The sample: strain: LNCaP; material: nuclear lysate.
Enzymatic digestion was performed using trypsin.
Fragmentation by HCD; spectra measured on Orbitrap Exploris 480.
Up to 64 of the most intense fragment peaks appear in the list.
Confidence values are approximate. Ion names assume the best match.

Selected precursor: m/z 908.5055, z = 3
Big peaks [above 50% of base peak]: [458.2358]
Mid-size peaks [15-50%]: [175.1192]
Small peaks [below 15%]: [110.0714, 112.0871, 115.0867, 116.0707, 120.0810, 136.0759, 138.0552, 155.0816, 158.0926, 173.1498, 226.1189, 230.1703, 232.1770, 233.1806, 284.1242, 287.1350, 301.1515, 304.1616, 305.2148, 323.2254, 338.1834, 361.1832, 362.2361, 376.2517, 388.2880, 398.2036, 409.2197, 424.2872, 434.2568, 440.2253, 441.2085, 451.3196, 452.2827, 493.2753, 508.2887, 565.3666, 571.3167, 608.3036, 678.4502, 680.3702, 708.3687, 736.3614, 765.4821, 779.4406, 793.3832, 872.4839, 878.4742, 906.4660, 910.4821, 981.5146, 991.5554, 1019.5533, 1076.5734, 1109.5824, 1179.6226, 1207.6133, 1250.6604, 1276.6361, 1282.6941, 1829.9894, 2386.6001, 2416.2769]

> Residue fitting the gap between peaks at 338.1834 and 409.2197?
The spacing of 71.0363 matches alanine (A), whose residue mass is 71.0371.

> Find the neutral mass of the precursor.
2722.495 Da; that is (m/z − 1.00728) times 3.

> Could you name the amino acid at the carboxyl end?
That is arginine (R).

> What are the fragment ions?
| m/z | ion |
|---|---|
| 175.12 | y1 |
| 338.18 | y2 |
| 409.22 | y3 |
| 508.29 | y4 |
| 680.37 | y6 |
| 779.44 | y7 |
| 910.48 | y8 |
| 981.51 | y9 |
| 1109.58 | y11 |
| 1829.99 | y16 |
| 452.28 | b1 |
| 565.37 | b2 |
| 678.45 | b3 |
| 765.48 | b4 |
| 158.09 | y1-NH3 |
| 424.29 | a1 |
| 112.09 | imm R-NH3 |
| 120.08 | imm F |
| 136.08 | imm Y |
| 305.21 | cleaved tag |

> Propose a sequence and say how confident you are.
[+304.2071]-FLLSESGSGK[+304.2071]GAAMVTAVAYR
ID confidence: 99%
Competing matches: none